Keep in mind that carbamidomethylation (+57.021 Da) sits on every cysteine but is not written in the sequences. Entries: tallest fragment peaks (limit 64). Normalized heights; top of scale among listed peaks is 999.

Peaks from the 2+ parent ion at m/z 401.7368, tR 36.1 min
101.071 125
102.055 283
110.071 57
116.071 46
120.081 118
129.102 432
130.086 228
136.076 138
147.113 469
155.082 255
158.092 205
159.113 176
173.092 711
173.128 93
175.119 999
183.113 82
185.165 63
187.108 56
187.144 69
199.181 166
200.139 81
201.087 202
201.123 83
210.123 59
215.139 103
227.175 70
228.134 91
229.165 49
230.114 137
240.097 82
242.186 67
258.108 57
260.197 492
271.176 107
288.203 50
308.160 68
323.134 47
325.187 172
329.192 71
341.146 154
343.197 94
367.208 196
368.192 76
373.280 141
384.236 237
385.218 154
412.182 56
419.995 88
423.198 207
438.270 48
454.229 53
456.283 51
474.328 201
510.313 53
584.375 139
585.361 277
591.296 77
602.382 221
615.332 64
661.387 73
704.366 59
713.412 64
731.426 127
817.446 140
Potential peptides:
* AEQTILK, 99%
Modifications: none; Theoretical neutral mass: 801.4596 Da; Cleavages seen: 6 of 6; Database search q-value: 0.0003; Protein match: Uncharacterized protein (g.25370, A0A1B6FE22); Stretches of unproven order: none
Peak annotations:
101.07	imm Q
102.06	imm E
129.10	y1-H2O
130.09	y1-NH3
147.11	y1
173.09	a2
201.09	b2
242.19	y2-H2O
260.20	y2
325.19	int. QTI-H2O
343.20	int. QTI
373.28	y3
412.18	b4-H2O
456.28	int. QTIL
474.33	y4
584.38	y5-H2O
585.36	y5-NH3
602.38	y5
713.41	y6-H2O
731.43	y6

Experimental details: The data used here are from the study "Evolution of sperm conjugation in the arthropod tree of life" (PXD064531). Experimental condition: organism: Cuerna striata; material: spermatostyles (pooled from several males); extract: SDS-PAGE gel slice, in-gel tryptic digest; fraction: gel slice 2. Proteolytic enzyme: trypsin. Measured on Orbitrap Fusion Lumos.